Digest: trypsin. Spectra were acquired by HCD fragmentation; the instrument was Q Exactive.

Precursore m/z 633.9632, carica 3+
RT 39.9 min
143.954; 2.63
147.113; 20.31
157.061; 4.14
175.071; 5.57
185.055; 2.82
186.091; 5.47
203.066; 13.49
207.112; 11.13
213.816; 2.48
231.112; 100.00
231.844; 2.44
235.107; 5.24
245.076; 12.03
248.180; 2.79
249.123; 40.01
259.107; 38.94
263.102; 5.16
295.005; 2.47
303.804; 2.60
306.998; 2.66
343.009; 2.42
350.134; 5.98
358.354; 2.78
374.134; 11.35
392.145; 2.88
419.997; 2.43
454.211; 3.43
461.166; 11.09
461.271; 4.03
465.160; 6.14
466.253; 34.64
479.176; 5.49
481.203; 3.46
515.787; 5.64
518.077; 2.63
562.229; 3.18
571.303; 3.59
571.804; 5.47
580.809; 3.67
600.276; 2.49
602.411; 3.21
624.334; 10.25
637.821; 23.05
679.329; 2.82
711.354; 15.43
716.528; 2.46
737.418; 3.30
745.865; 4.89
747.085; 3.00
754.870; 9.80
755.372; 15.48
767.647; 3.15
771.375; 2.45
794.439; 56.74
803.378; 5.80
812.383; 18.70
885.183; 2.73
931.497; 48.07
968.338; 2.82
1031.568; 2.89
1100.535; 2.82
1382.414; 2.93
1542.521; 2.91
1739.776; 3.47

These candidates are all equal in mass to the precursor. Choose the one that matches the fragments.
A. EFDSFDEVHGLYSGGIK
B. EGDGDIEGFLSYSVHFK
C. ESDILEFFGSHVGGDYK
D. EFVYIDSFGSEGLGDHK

Choose A, EFDSFDEVHGLYSGGIK.

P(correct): 99%
Peak assignments: y1 (147.113) | y5 (461.271) | y6 (624.334) | y7 (737.418) | y8 (794.439) | y9 (931.497) | y9^2 (466.253) | y10^2 (515.787) | y12^2 (637.821) | y13^2 (711.354) | y14^2 (754.870) | y15^2 (812.383) | b3 (392.145) | b4 (479.176) | y11-H2O^2 (571.303) | y14-H2O^2 (745.865) | y15-H2O^2 (803.378) | b2-H2O (259.107) | b3-H2O (374.134) | b4-H2O (461.166) | a2 (249.123) | int(DS-CO) (175.071) | int(DS-H2O) (185.055) | int(DS) (203.066) | int(SF-CO) (207.112) | int(SF) (235.107) | int(DE) (245.076) | int(FD) (263.102) | int(FDS) (350.134) | int(DSFD) (465.160) | int(DEVH) (481.203) | y14^2 M+1 (755.372)